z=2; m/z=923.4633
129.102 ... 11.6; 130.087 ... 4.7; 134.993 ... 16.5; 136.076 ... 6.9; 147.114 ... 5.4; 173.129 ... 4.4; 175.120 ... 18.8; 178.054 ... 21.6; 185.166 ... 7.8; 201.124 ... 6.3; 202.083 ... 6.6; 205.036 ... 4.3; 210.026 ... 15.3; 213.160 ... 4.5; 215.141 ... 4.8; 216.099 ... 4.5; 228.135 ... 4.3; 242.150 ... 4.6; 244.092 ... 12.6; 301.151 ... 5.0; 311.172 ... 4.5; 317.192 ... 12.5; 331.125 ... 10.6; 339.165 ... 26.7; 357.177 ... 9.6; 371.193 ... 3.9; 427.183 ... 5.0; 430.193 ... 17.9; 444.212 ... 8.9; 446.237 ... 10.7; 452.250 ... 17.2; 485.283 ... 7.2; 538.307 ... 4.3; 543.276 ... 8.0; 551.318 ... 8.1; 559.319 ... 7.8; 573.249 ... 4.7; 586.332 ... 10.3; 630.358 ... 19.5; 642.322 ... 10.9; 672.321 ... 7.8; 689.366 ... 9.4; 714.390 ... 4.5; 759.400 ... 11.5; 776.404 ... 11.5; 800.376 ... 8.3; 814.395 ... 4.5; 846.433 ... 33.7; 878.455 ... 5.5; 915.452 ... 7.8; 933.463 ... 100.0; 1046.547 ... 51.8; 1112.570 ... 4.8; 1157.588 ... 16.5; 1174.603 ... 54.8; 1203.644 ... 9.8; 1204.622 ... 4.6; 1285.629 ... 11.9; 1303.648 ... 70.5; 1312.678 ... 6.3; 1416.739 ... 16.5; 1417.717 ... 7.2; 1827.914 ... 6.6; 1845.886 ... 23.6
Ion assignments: 173.129 -> internal LS-CO, 175.120 -> y1, 201.124 -> internal LS, 202.083 -> internal SN, 216.099 -> internal NE-CO, 242.150 -> internal QL, 244.092 -> internal NE, 301.151 -> b3, 317.192 -> y3, 331.125 -> internal SNE, 339.165 -> internal NEL-H2O, 357.177 -> internal NEL, 371.193 -> internal LEQ, 430.193 -> b4, 444.212 -> internal SNEL, 446.237 -> y4, 543.276 -> b5, 559.319 -> y5, 630.358 -> y6, 672.321 -> b6, 759.400 -> y7, 800.376 -> b7, 846.433 -> y8, 915.452 -> y9-H2O, 933.463 -> y9, 1046.547 -> y10, 1157.588 -> y11-NH3, 1174.603 -> y11, 1285.629 -> y12-H2O, 1303.648 -> y12, 1416.739 -> y13
Potential peptides:
- VSNELEQLSSEALEAAR (99%)
Mods: none | Monoisotopic mass: 1844.9116 Da | Mass error: +0.2 ppm | Intensity explained: 68% | Cleavages seen: 13 of 16 | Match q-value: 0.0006 | Protein match: Large ribosomal subunit protein uL16 (RPL10, P41805) | Taxon: Saccharomyces cerevisiae

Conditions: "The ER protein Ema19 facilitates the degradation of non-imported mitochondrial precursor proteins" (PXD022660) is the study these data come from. The study's record names Chlamydomonas reinhardtii and Saccharomyces cerevisiae. The study asks how the ER membrane protein Ema19 affects the fate of mitochondrial precursor proteins that fail to be imported in yeast. The peptides come from proteins digested with trypsin. The mass spectrometer was Q Exactive HF. Peaks come from MaxQuant's processed lists, in which most multiply charged fragments are given as 1+.